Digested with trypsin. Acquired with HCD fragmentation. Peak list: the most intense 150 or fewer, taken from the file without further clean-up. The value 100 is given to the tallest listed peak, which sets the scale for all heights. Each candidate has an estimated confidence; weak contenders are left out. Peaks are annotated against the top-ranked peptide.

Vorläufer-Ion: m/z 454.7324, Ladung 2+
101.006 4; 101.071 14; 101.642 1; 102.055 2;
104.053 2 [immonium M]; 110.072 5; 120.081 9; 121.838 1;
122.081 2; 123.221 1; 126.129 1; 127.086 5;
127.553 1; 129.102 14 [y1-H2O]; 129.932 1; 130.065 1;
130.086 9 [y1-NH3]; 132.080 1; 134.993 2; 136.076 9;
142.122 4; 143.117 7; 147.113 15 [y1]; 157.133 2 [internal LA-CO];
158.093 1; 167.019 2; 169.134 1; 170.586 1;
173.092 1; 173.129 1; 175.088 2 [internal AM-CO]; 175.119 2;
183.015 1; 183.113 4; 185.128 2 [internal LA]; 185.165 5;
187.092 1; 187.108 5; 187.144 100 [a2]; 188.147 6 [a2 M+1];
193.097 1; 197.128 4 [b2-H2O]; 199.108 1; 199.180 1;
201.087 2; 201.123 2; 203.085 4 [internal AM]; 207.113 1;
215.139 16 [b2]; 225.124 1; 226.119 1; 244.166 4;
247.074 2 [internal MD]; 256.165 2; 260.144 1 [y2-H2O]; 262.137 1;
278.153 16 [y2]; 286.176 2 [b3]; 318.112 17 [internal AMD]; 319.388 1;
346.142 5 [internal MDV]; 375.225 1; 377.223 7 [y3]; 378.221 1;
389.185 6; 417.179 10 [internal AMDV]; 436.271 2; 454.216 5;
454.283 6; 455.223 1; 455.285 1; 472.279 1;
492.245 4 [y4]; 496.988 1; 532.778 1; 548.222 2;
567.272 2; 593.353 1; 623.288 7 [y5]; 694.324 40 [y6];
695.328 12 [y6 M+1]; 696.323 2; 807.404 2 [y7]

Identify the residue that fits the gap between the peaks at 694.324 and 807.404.
Observed difference: 113.080. Matching residue: leucine or isoleucine (L/I). Residue mass: 113.084.

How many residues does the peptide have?
8 residues long.

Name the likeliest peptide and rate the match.
TLAMDVMK
Chance of being right: 99%

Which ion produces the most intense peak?
Ion a2 is the peak at m/z 187.144: the first 2 residues (TL), charge 1+, minus CO.